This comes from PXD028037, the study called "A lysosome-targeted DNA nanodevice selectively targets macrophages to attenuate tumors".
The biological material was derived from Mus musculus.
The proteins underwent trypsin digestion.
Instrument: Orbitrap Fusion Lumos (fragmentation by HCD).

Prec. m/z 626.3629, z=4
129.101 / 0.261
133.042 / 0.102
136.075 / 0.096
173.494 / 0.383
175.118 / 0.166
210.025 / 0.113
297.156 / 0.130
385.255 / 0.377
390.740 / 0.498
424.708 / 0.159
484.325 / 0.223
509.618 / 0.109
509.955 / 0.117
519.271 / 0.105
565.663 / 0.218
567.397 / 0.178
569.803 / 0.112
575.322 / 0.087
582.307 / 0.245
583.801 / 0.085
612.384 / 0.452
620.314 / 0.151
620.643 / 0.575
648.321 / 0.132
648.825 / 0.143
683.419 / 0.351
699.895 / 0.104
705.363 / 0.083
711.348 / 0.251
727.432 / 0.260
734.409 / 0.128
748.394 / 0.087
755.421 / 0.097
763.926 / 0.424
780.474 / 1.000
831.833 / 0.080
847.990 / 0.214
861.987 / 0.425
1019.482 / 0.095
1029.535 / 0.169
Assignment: KVLATVDVNLAHHAGPVPAQVPLR
Conf.: probable, 90%
Could also be: none
Chemical formula: C113H188N34O30 | Cleavages seen: 9 of 23 | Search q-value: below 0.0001 | Protein: EH domain-binding protein 1-like protein 1 (Ehbp1l1, Q99MS7) | Position in protein: 111-134 | Organism: Mus musculus | Stretches of unproven order: K1-D7, V8-H13, A14-G15, P16-V17, P22-L23
Ion assignments:
ion	m/z
y7	780.47
y7++	390.74
y5	612.38
b17++	861.99
b15++	763.93
y3	385.26
y6	683.42
b7	727.43
y4	484.33
y1	175.12
int PAQ	297.16
b15+++ isotope	509.96
b15+++	509.62
b13++	699.90
b15-NH3++	755.42